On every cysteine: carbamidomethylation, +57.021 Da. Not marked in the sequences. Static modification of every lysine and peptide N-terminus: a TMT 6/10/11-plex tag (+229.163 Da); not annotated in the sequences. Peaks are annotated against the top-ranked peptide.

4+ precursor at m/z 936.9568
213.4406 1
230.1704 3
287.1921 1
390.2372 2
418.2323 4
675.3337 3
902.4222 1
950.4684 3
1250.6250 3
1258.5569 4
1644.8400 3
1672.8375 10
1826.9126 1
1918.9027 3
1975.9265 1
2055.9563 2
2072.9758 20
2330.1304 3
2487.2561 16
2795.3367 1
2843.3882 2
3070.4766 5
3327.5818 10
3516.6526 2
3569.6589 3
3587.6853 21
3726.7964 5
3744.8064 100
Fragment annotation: 230.17 tag ion, 287.19 b1, 390.24 a2, 418.23 b2, 675.33 b5, 902.42 b8, 950.47 y10, 1250.63 y13, 1258.56 b12, 1644.84 a14, 1672.84 b14, 1826.91 b16, 1918.90 y20, 1975.93 y21, 2055.96 y22-NH3, 2072.98 y22, 2487.26 y24, 2795.34 b26, 2843.39 y28, 3070.48 y31, 3327.58 y34, 3744.81 p
Sequence: GMP[+15.9949]GSP[+15.9949]GGPGSDGKPGPP[+15.9949]GSQGESGRP[+15.9949]GPP[+15.9949]GPSGPR
P(correct): 25%
Runners-up: something unlisted [75%]
Observed mass: 3743.798 Da

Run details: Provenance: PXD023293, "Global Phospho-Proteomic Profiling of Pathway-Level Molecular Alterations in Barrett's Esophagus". Origin (species): Homo sapiens. Recorded for this sample: material: esophageal biopsy; multiplexed: Barrett's esophagus, paired adjacent normal and non-Barrett's control biopsies. Protein digestion was performed with trypsin. Recorded on Q Exactive HF-X. Fragment m/z values are singly charged equivalents where a charge could be assigned, and as recorded otherwise.